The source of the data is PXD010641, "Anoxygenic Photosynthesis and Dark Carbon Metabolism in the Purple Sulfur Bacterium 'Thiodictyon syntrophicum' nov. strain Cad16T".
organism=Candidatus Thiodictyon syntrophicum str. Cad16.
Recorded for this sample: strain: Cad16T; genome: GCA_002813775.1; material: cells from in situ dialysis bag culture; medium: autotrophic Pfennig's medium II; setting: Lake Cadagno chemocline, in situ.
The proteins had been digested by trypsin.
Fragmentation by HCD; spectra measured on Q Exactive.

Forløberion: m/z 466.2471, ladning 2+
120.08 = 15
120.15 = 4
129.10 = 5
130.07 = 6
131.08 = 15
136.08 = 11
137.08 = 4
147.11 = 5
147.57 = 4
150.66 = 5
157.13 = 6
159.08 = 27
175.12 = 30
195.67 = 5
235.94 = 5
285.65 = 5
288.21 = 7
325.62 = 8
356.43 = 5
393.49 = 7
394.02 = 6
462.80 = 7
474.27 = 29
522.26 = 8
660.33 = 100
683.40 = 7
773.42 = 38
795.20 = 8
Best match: SALGEALDR
Confidence in the match: 99%
Modifications: none; Formula: C38H66N12O15; Precursor error: +2.8 ppm; Cleavages seen: 4 of 8; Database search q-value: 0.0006; Source protein: Chaperone protein ClpB (clpB, A0A2K8U632); Taxon: Candidatus Thiodictyon; Measured neutral mass: 930.480 Da; Order not fixed by the main ion series: S1-A2, G4-E5, A6-D8
Annotated peaks: 131.08 a2+, 159.08 b2+, 175.12 y1+, 474.27 y4+, 660.33 y6+, 773.42 y7+